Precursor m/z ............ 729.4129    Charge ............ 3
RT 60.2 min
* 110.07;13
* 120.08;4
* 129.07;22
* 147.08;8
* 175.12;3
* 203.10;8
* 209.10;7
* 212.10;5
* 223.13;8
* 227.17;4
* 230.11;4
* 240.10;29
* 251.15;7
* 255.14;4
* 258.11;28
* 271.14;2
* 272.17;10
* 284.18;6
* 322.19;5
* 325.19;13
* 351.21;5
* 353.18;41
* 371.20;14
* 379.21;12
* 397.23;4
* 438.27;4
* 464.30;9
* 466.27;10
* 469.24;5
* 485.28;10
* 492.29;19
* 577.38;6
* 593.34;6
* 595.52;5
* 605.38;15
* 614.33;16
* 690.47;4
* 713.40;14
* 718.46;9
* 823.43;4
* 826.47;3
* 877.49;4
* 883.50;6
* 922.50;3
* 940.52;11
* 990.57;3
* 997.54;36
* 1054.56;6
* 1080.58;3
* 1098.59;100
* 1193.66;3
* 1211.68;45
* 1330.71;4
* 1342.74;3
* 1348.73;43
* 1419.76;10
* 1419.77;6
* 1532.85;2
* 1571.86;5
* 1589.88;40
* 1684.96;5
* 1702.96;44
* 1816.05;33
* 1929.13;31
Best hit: EQLLLGLAHITGGGLVENVPR (near certain)
PTMs: none | Calculated mass: 2185.2219 Da | Matched intensity: 76% | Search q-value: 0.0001
Marked peaks: 110.07 is Imm-H, 175.12 is y1, 209.10 is int(AH), 227.17 is int(LL), 230.11 is a2, 240.10 is b2-H2O, 251.15 is int(HI), 255.14 is y2-NH3, 258.11 is b2, 272.17 is y2, 322.19 is int(LAH), 353.18 is b3-H2O, 371.20 is b3, 379.21 is int(GLAH), 466.27 is b4-H2O, 485.28 is y4, 614.33 is y5, 713.40 is y6, 826.47 is y7, 883.50 is y8, 922.50 is y9-H2O, 940.52 is y9, 997.54 is y10, 1080.58 is y11-H2O, 1098.59 is y11, 1193.66 is y12-H2O, 1211.68 is y12, 1342.74 is b14-H2O, 1348.73 is y13, 1419.77 is y14, 1532.85 is y15, 1571.86 is y16-H2O, 1589.88 is y16, 1702.96 is y17, 1816.05 is y18, 1929.13 is y19

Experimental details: Digestion of the proteins employed trypsin.